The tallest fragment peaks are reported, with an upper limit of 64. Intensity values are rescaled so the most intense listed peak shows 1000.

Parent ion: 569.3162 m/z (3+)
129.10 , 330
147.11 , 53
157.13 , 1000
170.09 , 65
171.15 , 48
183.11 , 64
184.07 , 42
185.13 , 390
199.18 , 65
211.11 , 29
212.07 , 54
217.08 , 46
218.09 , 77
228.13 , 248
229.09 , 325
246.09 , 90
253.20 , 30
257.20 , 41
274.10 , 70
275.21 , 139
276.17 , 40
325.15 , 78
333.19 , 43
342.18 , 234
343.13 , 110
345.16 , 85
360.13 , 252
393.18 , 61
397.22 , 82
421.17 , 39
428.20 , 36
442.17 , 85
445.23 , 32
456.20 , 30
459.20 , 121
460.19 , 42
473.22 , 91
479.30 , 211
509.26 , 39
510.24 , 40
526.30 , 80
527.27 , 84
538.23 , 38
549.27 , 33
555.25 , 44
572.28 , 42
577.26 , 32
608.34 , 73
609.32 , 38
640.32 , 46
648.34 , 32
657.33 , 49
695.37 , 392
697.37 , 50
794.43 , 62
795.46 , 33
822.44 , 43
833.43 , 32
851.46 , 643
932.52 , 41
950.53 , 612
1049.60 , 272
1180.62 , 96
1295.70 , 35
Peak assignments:
147.11 → y1
275.21 → y2
479.30 → y4
608.34 → y5
695.37 → y6
794.43 → y7
851.46 → y8
950.53 → y9
1049.60 → y10
1180.62 → y11
185.13 → b2
526.30 → b5
657.33 → b6
129.10 → y1-18
257.20 → y2-18
932.52 → y9-18
640.32 → b6-17
157.13 → a2
217.08 → int SE
218.09 → int NM-28
228.13 → int LN
229.09 → int NN
246.09 → int NM
274.10 → int SEG
276.17 → int FK
333.19 → int GFK
342.18 → int LNN
345.16 → int NMV
360.13 → int NNM
421.17 → int SEGF
459.20 → int NNMV
473.22 → int LNNM
Rank 1: ALLNNMVVGVSEGFKK
Probability: 0.99
Next best: none in contention
Modified residues: none
Chemical formula: C76H128N20O22S
Intensity explained: 80%
Backbone bonds with an ion: 11 of 15
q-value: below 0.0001
Protein match: Large ribosomal subunit protein uL6 (rplF, Q97SU7)
Position in protein: 70-85
Organism: Streptococcus pneumoniae
Observed mass: 1704.927 Da

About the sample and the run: The material is from Streptococcus pneumoniae TIGR4. Protease: trypsin. The mass spectrometer used for acquisition was Q Exactive HF.